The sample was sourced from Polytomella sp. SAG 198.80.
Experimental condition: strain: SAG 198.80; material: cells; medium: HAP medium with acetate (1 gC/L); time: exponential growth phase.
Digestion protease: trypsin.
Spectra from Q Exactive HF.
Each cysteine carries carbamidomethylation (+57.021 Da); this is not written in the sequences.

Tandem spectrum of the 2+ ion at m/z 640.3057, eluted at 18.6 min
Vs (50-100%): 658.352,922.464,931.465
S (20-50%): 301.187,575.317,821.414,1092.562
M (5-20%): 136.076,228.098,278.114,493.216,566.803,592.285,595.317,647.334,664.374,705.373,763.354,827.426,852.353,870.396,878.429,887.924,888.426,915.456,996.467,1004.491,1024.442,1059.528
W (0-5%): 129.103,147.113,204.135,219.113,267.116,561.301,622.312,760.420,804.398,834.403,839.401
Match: GYGAPEIVTCGR (high, 99%)
Modified residues: only the fixed ones
Monoisotopic mass: 1278.6027 Da
Mass error: -4.5 ppm
Backbone bonds with an ion: 7 of 11
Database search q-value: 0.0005
Source protein: Uncharacterized protein (PPAR00522_LOCUS17940, A0A7S0VM47)
Peak assignments:
493.216 → y4
592.285 → y5
705.373 → y6
834.403 → y7
931.465 → y8
1059.528 → y10
278.114 → b3
136.076 → Imm-Y